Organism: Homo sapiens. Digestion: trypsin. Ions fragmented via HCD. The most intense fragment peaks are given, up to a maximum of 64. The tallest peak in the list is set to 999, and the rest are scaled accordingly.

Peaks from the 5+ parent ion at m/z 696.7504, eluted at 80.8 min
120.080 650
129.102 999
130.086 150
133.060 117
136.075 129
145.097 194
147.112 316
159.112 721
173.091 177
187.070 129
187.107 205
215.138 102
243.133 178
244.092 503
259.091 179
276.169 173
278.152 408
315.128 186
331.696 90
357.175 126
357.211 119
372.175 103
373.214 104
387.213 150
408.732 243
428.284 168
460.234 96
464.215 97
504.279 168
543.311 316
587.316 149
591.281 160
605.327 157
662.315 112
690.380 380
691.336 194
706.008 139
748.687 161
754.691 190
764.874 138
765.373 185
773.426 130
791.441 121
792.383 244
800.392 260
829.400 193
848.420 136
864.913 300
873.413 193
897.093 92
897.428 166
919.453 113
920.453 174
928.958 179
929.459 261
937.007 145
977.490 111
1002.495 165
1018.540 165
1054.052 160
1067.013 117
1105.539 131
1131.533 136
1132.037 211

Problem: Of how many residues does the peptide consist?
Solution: Length: 30 residues.

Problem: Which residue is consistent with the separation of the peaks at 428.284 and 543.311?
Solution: gap=115.027; residue=aspartate (D); residue mass=115.027

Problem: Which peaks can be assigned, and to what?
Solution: y1 = 147.112, y2 = 278.152, y4 = 464.215, y6 = 662.315, y8 = 919.453, y8^2 = 460.234, y10^2 = 591.281, y12^2 = 691.336, y13^2 = 764.874, y14^2 = 800.392, y15^2 = 864.913, y16^2 = 928.958, y17^2 = 1002.495, y18^2 = 1067.013, y19^2 = 1131.533, y19^3 = 754.691, y20^3 = 792.383, y22^3 = 873.413, y23^3 = 897.093, b2 = 187.107, b4 = 428.284, b5 = 543.311, b6 = 690.380, b9 = 977.490, b10 = 1105.539, y1-18 = 129.102, y1-17 = 130.086, y16-17^2 = 920.453, b7-18^2 = 387.213, a2 = 159.112, internal TA-28 = 145.097, internal TA = 173.091, internal AD = 187.070, internal IE-28 = 215.138, internal IE = 243.133, internal DQ = 244.092, internal EE = 259.091, internal FK = 276.169, internal ADQ = 315.128, internal DQI = 357.175, internal KID = 357.211, internal IEE = 372.175, internal KIDF = 504.279, imm F = 120.080, y13^2 M+1 = 765.373, y23^3 M+1 = 897.428, y16^2 M+1 = 929.459, y19^2 M+1 = 1132.037

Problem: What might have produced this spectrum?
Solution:
1. SVKIDFTADQIEEFKEAFSLFDRTPTGEMK 99%

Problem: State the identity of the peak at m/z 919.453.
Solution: m/z 919.453 is identified as y8, representing the last 8 residues (RTPTGEMK), charge 1+.